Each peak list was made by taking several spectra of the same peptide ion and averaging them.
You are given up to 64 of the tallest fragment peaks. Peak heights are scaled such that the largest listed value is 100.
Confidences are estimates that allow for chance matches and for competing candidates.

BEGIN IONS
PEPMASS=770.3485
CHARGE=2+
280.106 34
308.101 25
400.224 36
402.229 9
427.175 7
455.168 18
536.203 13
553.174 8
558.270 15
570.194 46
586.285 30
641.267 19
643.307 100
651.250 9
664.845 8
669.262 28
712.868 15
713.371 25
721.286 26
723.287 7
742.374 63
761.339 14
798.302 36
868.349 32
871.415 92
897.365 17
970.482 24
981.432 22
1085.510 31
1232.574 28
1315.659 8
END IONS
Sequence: C[+57.0215]FFDVEVGGEPAGR [0.99]
Intensity explained: 78%
Residues whose order the peaks leave open: C1-F2, G9-E10, P11-R14
Explained peaks:
* 280.106 = a2
* 308.101 = b2
* 400.224 = y4
* 427.175 = a3
* 455.168 = b3
* 570.194 = b4
* 586.285 = y6
* 641.267 = a5
* 643.307 = y7
* 651.250 = b5-18
* 669.262 = b5
* 742.374 = y8
* 761.339 = p-18(2+)
* 798.302 = b6
* 871.415 = y9
* 897.365 = b7
* 970.482 = y10
* 1085.510 = y11
* 1232.574 = y12

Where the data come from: The sample was taken from Zea mays. Ions fragmented via CID.